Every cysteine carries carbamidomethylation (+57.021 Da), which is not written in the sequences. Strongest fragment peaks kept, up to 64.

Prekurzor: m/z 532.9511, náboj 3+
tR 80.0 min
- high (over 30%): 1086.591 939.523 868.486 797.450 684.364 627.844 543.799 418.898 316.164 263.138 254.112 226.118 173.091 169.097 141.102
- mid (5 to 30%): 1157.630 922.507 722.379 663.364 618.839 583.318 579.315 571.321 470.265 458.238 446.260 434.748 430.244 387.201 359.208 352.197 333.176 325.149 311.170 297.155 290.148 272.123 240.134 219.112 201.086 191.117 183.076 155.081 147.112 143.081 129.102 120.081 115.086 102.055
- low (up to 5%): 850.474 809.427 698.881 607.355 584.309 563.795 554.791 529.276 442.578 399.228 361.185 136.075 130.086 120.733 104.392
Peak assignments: 147.112 is y1; 333.176 is y3; 446.260 is y4; 583.318 is y5; 684.364 is y6; 797.450 is y7; 399.228 is y7^2; 868.486 is y8; 434.748 is y8^2; 939.523 is y9; 470.265 is y9^2; 1086.591 is y10; 543.799 is y10^2; 1157.630 is y11; 579.315 is y11^2; 627.844 is y12^2; 663.364 is y13^2; 442.578 is y13^3; 698.881 is y14^2; 201.086 is b2; 272.123 is b3; 129.102 is y1-H2O; 130.086 is y1-NH3; 850.474 is y8-H2O; 618.839 is y12-H2O^2; 183.076 is b2-H2O; 254.112 is b3-H2O; 325.149 is b4-H2O; 102.055 is a1; 173.091 is a2; 115.086 is int AA-CO; 141.102 is int AP-CO; 143.081 is int AA; 169.097 is int AP; 191.117 is int AF-CO; 219.112 is int AF; 240.134 is int AAP; 290.148 is int AFA; 311.170 is int AAAP; 316.164 is int PAF; 352.197 is int LTH; 361.185 is int AFAA; 387.201 is int APAF; 458.238 is int PAFAA; 571.321 is int PAFAAL; 120.081 is imm F
Candidates, best first: {"EAAAPAFAALTHLGEK": "99%"}
Formula: C72H113N19O22; Calculated mass: 1595.8308 Da; Error: +0.4 ppm; Bonds covered: 13 of 15; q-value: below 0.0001; Source protein: CRAL-TRIO domain-containing protein (AXG93_725s1190, A0A176WE05); Order not fixed by the main ion series: E1-A2, G14-E15

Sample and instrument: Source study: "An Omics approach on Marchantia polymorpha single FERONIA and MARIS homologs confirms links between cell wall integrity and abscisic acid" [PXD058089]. Material from Marchantia polymorpha was analysed. The sample: run type: fraction series; material: thallus with rhizoids; pooled conditions: Tak-1, Tak-2, Mpfer-1, Mpmri-1; extract: strong cation exchange fractionation; fraction: SCX fraction 8. For digestion, trypsin was used. The instrument was Q Exactive Plus, and the fragmentation method was HCD.